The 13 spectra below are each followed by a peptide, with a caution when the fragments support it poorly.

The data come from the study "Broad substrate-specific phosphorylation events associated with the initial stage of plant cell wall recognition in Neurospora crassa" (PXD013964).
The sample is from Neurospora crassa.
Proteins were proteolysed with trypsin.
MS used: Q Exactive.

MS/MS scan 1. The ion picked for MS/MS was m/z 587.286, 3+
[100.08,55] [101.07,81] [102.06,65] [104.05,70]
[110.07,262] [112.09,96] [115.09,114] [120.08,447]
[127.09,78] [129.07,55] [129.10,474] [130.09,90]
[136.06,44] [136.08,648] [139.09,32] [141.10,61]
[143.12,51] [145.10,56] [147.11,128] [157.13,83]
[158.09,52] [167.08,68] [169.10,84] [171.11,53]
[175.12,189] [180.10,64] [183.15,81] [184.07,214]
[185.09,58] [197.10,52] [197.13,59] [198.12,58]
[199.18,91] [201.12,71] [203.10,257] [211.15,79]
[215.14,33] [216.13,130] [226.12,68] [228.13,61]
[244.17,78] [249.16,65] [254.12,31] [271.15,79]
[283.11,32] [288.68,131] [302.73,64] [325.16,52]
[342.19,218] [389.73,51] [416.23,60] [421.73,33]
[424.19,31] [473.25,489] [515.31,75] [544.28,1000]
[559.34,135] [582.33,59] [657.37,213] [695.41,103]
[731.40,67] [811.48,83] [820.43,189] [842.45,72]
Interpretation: SKS(+79.97)PSLLM(+15.99)YLAGGRPS (confidence 60%); SKSPS(+79.97)LLM(+15.99)YLAGGRPS (confidence 35%); S(+79.97)KSPSLLM(+15.99)YLAGGRPS (confidence 5%)
Ions assigned, taking the likeliest candidate:
* 101.07 = internal-AG-CO
* 104.05 = immonium M
* 112.09 = immonium R-NH3
* 129.07 = internal-AG
* 136.08 = immonium Y
* 180.10 = y3++
* 185.09 = y2-H2O+
* 198.12 = b2-H2O+
* 201.12 = internal-SL
* 203.10 = y2+
* 216.13 = b2+
* 271.15 = internal-GGR
* 342.19 = internal-AGGR
* 416.23 = y4+
* 421.73 = b8-H3PO4++
* 424.19 = internal-LM(+15.99)Y
* 473.25 = y5+
* 544.28 = y6+
* 582.33 = b6-H3PO4+
* 657.37 = y7+
* 695.41 = b7-H3PO4+
* 820.43 = y8+
* 842.45 = b8-H3PO4+

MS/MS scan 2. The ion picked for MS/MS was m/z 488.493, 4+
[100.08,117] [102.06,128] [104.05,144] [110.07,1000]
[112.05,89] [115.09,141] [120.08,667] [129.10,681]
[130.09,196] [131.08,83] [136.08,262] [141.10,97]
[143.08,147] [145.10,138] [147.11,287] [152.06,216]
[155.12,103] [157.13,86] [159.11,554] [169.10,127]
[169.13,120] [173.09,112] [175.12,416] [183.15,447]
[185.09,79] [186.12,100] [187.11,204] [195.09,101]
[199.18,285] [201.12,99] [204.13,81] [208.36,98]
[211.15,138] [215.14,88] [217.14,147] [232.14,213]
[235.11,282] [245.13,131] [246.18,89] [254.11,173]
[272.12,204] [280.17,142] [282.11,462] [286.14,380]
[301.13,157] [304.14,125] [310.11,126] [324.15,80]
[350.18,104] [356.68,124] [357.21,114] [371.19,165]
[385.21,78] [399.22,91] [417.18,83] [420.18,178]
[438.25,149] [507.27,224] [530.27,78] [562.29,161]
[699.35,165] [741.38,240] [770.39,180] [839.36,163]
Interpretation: LGDLMVVSSPIPHS(+79.97)PHGK (confidence 90%)
Ions assigned:
* 104.05 = immonium M
* 110.07 = immonium H
* 129.10 = y1-H2O+
* 130.09 = y1-NH3+
* 147.11 = y1+
* 186.12 = y2-H2O+
* 187.11 = y2-NH3+
* 204.13 = y2+
* 254.11 = internal-SSP-H2O
* 272.12 = internal-SSP
* 286.14 = b3+
* 385.21 = internal-SSPI
* 399.22 = b4+
* 417.18 = internal-GDLM
* 420.18 = y7++
* 438.25 = y4+
* 507.27 = y5-H3PO4+
* 530.27 = b5+
* 741.38 = y7-H3PO4+
* 839.36 = y7+

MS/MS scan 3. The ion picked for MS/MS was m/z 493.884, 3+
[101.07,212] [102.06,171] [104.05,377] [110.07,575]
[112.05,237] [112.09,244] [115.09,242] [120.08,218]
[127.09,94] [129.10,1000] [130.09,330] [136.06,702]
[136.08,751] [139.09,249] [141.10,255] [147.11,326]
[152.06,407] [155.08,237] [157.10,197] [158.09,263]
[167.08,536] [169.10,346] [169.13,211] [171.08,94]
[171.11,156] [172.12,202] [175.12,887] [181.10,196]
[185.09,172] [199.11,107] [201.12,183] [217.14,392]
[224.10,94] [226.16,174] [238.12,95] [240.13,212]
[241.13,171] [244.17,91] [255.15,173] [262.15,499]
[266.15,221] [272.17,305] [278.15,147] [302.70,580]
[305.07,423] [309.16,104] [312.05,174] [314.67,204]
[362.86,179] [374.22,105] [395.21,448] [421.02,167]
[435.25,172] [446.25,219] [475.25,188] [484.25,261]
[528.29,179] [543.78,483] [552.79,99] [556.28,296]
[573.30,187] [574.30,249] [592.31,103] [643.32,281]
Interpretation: HS(+79.97)AYQVADQQPR (confidence 45%); HSAY(+79.97)QVADQQPR (confidence 45%)
Ions assigned, taking the likeliest candidate:
* 101.07 = immonium Q
* 110.07 = immonium H
* 112.09 = immonium R-NH3
* 136.08 = immonium Y
* 158.09 = y1-NH3+
* 175.12 = y1+
* 255.15 = y2-NH3+
* 272.17 = y2+
* 305.07 = b2+
* 528.29 = y4+
* 643.32 = y5+

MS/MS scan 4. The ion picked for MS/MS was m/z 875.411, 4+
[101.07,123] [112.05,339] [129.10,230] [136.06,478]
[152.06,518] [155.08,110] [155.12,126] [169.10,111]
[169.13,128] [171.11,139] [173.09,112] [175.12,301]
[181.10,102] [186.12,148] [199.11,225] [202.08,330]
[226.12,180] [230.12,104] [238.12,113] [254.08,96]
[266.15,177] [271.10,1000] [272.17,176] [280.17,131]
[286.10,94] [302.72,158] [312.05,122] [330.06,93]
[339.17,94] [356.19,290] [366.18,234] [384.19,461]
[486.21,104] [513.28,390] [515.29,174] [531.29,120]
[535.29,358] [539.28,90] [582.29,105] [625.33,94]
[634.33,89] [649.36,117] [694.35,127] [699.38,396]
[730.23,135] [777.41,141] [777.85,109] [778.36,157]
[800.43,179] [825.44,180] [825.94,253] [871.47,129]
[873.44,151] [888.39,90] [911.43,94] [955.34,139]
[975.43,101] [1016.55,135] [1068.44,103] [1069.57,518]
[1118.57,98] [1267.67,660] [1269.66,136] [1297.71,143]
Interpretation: unidentified

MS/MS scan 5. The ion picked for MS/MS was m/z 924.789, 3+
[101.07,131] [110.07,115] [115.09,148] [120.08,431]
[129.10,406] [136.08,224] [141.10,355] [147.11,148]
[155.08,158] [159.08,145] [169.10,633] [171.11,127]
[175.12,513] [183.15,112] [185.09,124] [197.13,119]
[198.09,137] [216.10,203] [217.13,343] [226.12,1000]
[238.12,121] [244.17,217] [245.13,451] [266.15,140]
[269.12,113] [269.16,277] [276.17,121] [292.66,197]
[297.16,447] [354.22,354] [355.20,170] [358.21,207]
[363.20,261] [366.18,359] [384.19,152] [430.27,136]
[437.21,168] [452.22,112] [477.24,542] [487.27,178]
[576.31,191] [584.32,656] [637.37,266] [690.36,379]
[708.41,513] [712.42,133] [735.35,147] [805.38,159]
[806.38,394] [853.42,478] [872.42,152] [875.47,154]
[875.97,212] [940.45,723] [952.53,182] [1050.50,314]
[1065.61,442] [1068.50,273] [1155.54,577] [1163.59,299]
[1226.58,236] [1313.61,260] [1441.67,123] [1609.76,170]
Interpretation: KGS(+79.97)VPSVAPFLPAGASASQSYNVNSTR (confidence 60%); KGSVPS(+79.97)VAPFLPAGASASQSYNVNSTR (confidence 30%)
Ions assigned, taking the likeliest candidate:
* 101.07 = immonium Q
* 120.08 = immonium F
* 136.08 = immonium Y
* 159.08 = internal-AS
* 169.10 = b2-NH3+
* 171.11 = internal-VA
* 175.12 = y1+
* 185.09 = internal-PS
* 197.13 = internal-VP
* 198.09 = internal-SQ-H2O
* 216.10 = internal-SQ
* 217.13 = internal-PF-CO
* 226.12 = internal-PAG
* 245.13 = internal-PF
* 276.17 = y2+
* 297.16 = internal-PAGA
* 354.22 = b4-H3PO4+
* 355.20 = internal-PSVA
* 358.21 = internal-PFL
* 363.20 = y3+
* 384.19 = internal-PAGAS
* 452.22 = b9++
* 477.24 = y4+
* 576.31 = y5+
* 637.37 = b7-H3PO4+
* 690.36 = y6+
* 708.41 = b8-H3PO4+
* 735.35 = b7+
* 805.38 = y16++
* 806.38 = b8+
* 853.42 = y7+
* 940.45 = y8+
* 952.53 = b10-H3PO4+
* 1050.50 = b10+
* 1065.61 = b11-H3PO4+
* 1068.50 = y9+
* 1155.54 = y10+
* 1163.59 = b11+
* 1226.58 = y11+
* 1313.61 = y12+
* 1441.67 = y14+
* 1609.76 = y16+

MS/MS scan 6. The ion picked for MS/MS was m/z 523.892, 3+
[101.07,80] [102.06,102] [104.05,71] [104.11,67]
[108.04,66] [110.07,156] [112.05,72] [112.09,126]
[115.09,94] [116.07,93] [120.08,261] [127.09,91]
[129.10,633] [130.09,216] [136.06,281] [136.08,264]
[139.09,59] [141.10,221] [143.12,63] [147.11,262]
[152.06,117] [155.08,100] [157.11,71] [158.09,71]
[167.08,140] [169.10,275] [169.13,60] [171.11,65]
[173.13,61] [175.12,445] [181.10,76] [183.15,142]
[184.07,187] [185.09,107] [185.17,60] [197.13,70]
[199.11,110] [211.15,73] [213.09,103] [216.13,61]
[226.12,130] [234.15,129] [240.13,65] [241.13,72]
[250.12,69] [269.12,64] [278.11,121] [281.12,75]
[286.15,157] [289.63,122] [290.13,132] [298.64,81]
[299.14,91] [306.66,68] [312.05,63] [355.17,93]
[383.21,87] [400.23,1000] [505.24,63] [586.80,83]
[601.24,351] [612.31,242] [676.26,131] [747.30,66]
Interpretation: AFS(+79.97)DSDAAIPDPQR (confidence 45%); AFSDS(+79.97)DAAIPDPQR (confidence 45%)
Ions assigned, taking the likeliest candidate:
* 101.07 = immonium Q
* 112.09 = immonium R-NH3
* 120.08 = immonium F
* 157.11 = y1-H2O+
* 158.09 = y1-NH3+
* 175.12 = y1+
* 286.15 = y2-NH3+
* 306.66 = y5++
* 383.21 = y3-NH3+
* 400.23 = y3+
* 612.31 = y5+
* 676.26 = b7-H3PO4+
* 747.30 = b8-H3PO4+

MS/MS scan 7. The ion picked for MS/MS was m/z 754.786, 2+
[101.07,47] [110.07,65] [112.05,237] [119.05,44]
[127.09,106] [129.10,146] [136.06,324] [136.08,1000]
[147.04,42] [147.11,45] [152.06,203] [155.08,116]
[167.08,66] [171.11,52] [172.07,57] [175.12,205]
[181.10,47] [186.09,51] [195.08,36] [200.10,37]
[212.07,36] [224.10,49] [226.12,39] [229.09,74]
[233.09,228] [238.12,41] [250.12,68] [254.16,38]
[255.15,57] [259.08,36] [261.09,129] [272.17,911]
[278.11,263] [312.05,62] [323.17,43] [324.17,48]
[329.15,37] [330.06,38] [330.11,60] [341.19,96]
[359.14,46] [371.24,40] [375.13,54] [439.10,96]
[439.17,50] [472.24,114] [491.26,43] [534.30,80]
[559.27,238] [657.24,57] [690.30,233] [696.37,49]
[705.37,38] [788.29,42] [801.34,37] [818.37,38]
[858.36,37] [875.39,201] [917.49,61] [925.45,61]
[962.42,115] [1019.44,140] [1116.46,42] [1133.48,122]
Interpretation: YNNGSGQMSMS(+79.97)PR (confidence 99%)
Ions assigned:
* 101.07 = immonium Q
* 136.08 = immonium Y
* 172.07 = internal-NG
* 175.12 = y1+
* 186.09 = internal-GQ
* 229.09 = internal-NN
* 250.12 = a2+
* 254.16 = y2-H2O+
* 255.15 = y2-NH3+
* 261.09 = b2-NH3+
* 272.17 = y2+
* 278.11 = b2+
* 341.19 = y3-H3PO4+
* 375.13 = b3-NH3+
* 439.17 = y3+
* 472.24 = y4-H3PO4+
* 559.27 = y5-H3PO4+
* 657.24 = y5+
* 690.30 = y6-H3PO4+
* 788.29 = y6+
* 818.37 = y7-H3PO4+
* 875.39 = y8-H3PO4+
* 962.42 = y9-H3PO4+
* 1019.44 = y10-H3PO4+
* 1133.48 = y11-H3PO4+

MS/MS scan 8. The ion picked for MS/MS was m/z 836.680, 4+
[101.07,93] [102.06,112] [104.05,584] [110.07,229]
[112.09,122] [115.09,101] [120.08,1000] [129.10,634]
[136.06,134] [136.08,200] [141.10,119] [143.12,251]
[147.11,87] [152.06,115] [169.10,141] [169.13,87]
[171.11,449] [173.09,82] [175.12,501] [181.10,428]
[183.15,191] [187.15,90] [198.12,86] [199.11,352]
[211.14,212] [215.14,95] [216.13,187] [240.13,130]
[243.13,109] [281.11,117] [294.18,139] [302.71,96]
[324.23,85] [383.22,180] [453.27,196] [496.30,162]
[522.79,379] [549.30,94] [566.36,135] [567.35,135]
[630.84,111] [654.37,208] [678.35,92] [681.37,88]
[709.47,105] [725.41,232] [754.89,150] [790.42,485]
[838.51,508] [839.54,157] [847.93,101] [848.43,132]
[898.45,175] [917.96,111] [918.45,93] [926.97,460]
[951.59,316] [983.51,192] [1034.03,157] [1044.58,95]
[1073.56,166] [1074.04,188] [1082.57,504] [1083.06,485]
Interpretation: GLSKPLLELMPTLGTDAFTFS(+79.97)PIRESTVSR (confidence 90%); GLSKPLLELMPTLGTDAFT(+79.97)FSPIRESTVSR (confidence 10%)
Ions assigned, taking the likeliest candidate:
* 102.06 = immonium E
* 104.05 = immonium M
* 112.09 = immonium R-NH3
* 120.08 = immonium F
* 143.12 = a2+
* 171.11 = b2+
* 175.12 = y1+
* 181.10 = internal-PT-H2O
* 183.15 = internal-PL-CO
* 187.15 = internal-TL-CO
* 198.12 = internal-SK-H2O
* 199.11 = internal-PT
* 211.14 = internal-PL
* 215.14 = internal-TL
* 216.13 = internal-SK
* 240.13 = b3-H2O+
* 243.13 = internal-LE
* 324.23 = internal-PLL
* 453.27 = internal-PLLE
* 522.79 = y9++
* 549.30 = y5+
* 566.36 = internal-PLLEL
* 630.84 = y11-H3PO4++
* 678.35 = y6+
* 681.37 = y12-H3PO4++
* 709.47 = b7+
* 754.89 = y13-H3PO4++
* 790.42 = y14-H3PO4++
* 838.51 = b8+
* 847.93 = y15-H3PO4++
* 848.43 = y15-H3PO4++ isotope
* 898.45 = y16-H3PO4++
* 926.97 = y17-H3PO4++
* 951.59 = b9+
* 983.51 = y18-H3PO4++
* 1034.03 = y19-H3PO4++
* 1044.58 = y9+
* 1082.57 = y20-H3PO4++

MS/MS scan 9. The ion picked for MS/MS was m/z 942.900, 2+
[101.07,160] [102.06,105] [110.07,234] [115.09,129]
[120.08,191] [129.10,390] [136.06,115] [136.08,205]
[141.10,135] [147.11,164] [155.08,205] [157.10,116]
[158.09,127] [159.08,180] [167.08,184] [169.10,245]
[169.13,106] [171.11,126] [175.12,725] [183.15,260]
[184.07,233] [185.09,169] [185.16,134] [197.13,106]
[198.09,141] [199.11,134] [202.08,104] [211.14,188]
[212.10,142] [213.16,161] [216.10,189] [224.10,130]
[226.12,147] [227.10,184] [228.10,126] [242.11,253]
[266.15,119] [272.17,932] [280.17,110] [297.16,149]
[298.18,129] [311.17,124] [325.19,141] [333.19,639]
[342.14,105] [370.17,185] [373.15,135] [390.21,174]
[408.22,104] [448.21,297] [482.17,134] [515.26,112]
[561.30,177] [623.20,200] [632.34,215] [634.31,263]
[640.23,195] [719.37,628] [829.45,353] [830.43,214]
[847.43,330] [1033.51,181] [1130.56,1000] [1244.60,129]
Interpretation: SASNS(+79.97)NNPWQSALDSAR (confidence 50%); SAS(+79.97)NSNNPWQSALDSAR (confidence 45%)
Ions assigned, taking the likeliest candidate:
* 101.07 = immonium Q
* 158.09 = y1-NH3+
* 159.08 = b2+
* 175.12 = y1+
* 228.10 = b3-H2O+
* 333.19 = y3+
* 342.14 = b4-H2O+
* 448.21 = y4+
* 561.30 = y5+
* 632.34 = y6+
* 719.37 = y7+
* 847.43 = y8+
* 1033.51 = y9+
* 1130.56 = y10+
* 1244.60 = y11+

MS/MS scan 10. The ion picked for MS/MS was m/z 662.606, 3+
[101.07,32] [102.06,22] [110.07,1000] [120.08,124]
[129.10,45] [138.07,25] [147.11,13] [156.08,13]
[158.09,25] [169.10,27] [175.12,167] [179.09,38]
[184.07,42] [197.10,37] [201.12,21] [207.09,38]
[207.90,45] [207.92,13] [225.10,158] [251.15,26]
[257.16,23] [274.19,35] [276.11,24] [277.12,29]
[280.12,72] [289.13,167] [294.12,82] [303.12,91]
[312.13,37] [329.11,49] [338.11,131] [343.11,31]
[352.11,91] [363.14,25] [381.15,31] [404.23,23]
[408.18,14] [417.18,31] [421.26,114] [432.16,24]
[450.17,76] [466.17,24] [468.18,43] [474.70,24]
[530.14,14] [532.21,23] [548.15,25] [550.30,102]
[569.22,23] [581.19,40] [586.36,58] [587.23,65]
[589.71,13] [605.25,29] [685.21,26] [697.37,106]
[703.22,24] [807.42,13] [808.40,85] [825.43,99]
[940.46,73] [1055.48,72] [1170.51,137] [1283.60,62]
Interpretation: HSSS(+79.97)SHLDDDQFEFVR (confidence 55%); HSS(+79.97)SSHLDDDQFEFVR (confidence 25%); HSSSS(+79.97)HLDDDQFEFVR (confidence 10%)
Ions assigned, taking the likeliest candidate:
* 101.07 = immonium Q
* 102.06 = immonium E
* 110.07 = immonium H
* 120.08 = immonium F
* 158.09 = y1-NH3+
* 175.12 = y1+
* 197.10 = a2+
* 207.09 = b2-H2O+
* 225.10 = b2+
* 251.15 = internal-HL
* 257.16 = y2-NH3+
* 274.19 = y2+
* 277.12 = internal-FE
* 294.12 = b3-H2O+
* 303.12 = b6-H3PO4++
* 312.13 = b3+
* 343.11 = b6-H2O++
* 352.11 = b6++
* 381.15 = b4-H3PO4+
* 404.23 = y3-NH3+
* 417.18 = b8-H3PO4++
* 421.26 = y3+
* 466.17 = b8++
* 468.18 = b5-H3PO4+
* 474.70 = b9-H3PO4++
* 532.21 = b10-H3PO4++
* 548.15 = b5-H2O+
* 550.30 = y4+
* 581.19 = b10++
* 605.25 = b6-H3PO4+
* 685.21 = b6-H2O+
* 697.37 = y5+
* 703.22 = b6+
* 807.42 = y6-H2O+
* 808.40 = y6-NH3+
* 825.43 = y6+
* 940.46 = y7+
* 1055.48 = y8+
* 1170.51 = y9+
* 1283.60 = y10+

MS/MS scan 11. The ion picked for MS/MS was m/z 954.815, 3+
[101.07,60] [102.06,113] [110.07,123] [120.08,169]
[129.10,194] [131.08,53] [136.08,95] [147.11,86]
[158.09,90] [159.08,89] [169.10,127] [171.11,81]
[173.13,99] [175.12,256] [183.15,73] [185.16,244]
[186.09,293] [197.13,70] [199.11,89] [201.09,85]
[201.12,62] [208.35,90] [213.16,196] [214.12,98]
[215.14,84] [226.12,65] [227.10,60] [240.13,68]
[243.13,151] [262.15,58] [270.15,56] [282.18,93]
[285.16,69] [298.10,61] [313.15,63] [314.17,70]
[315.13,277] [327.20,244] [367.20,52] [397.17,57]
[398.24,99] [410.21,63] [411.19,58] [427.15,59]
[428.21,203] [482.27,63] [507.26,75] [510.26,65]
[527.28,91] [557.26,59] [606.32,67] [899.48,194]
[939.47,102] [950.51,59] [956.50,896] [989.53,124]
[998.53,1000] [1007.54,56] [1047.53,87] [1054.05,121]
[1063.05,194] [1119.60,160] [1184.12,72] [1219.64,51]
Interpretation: LVNAELEPTPALVAAAAS(+79.97)GTRGSVSSSAR (confidence 35%); LVNAELEPTPALVAAAASGTRGS(+79.97)VSSSAR (confidence 30%); LVNAELEPTPALVAAAASGT(+79.97)RGSVSSSAR (confidence 20%)
Ions assigned, taking the likeliest candidate:
* 102.06 = immonium E
* 131.08 = internal-GT-CO
* 158.09 = y1-NH3+
* 159.08 = internal-GT
* 169.10 = internal-PA
* 171.11 = internal-VA
* 175.12 = y1+
* 185.16 = a2+
* 186.09 = internal-NA
* 199.11 = internal-PT
* 201.09 = internal-AE
* 213.16 = b2+
* 214.12 = internal-VN
* 215.14 = internal-EL-CO
* 227.10 = internal-EP
* 243.13 = internal-EL
* 270.15 = internal-TPA
* 282.18 = internal-PAL
* 285.16 = internal-VNA
* 314.17 = internal-AEL
* 315.13 = internal-NAE
* 327.20 = b3+
* 367.20 = internal-PTPA
* 398.24 = b4+
* 428.21 = internal-NAEL
* 507.26 = y5+
* 510.26 = b5-NH3+
* 527.28 = b5+
* 606.32 = y6+
* 899.48 = y20-H3PO4++
* 939.47 = y20-H2O++
* 998.53 = y22-H3PO4++
* 1047.53 = y22++
* 1063.05 = y23-H3PO4++
* 1119.60 = y24-H3PO4++
* 1184.12 = y25-H3PO4++
* 1219.64 = y26-H3PO4++

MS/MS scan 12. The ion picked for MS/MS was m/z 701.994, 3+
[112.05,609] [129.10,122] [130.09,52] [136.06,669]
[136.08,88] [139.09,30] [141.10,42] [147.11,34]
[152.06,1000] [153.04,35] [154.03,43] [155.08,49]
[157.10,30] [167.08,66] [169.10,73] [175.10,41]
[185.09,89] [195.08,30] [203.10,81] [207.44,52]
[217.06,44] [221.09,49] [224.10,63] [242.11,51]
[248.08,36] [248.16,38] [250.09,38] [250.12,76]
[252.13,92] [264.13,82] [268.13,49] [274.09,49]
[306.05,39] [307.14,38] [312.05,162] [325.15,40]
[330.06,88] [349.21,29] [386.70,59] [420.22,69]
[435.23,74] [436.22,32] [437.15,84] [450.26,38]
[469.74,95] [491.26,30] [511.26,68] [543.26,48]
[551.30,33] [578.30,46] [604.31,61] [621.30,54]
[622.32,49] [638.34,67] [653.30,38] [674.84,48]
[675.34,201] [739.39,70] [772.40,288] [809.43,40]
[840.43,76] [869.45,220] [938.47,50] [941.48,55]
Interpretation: TTT(+79.97)PAPAPGSTTTTTSTTTTK (confidence 40%); TTTPAPAPGS(+79.97)TTTTTSTTTTK (confidence 15%); TTTPAPAPGST(+79.97)TTTTSTTTTK (confidence 15%); TTTPAPAPGSTT(+79.97)TTTSTTTTK (confidence 10%)
Ions assigned, taking the likeliest candidate:
* 129.10 = y1-H2O+
* 130.09 = y1-NH3+
* 147.11 = y1+
* 175.10 = y3++
* 185.09 = b2-H2O+
* 203.10 = b2+
* 248.16 = y2+
* 349.21 = y3+
* 450.26 = y4+
* 551.30 = y5+
* 621.30 = y6-NH3+
* 622.32 = b7-H3PO4+
* 638.34 = y6+
* 739.39 = y7+
* 840.43 = y8+
* 941.48 = y9+

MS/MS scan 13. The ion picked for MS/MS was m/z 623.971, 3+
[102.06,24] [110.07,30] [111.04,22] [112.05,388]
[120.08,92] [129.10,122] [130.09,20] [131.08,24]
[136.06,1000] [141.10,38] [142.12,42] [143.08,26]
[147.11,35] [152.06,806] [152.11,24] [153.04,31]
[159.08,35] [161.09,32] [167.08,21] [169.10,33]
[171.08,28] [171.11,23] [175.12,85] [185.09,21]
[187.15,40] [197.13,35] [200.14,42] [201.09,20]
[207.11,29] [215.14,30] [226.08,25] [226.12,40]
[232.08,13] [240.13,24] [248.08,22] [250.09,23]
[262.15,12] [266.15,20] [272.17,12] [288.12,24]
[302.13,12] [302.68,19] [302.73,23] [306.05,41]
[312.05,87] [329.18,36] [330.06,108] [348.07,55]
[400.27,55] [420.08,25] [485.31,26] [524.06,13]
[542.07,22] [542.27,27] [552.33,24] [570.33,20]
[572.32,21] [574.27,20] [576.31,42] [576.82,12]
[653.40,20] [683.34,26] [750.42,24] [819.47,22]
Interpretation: LTSAETPAGSTSVST(+79.97)PKR (confidence 25%); LTSAET(+79.97)PAGSTSVSTPKR (confidence 10%); LTSAETPAGSTSVS(+79.97)TPKR (confidence 10%)
Ions assigned, taking the likeliest candidate:
* 102.06 = immonium E
* 175.12 = y1+
* 187.15 = a2+
* 197.13 = b2-H2O+
* 215.14 = b2+
* 400.27 = y3+
* 570.33 = y5-H3PO4+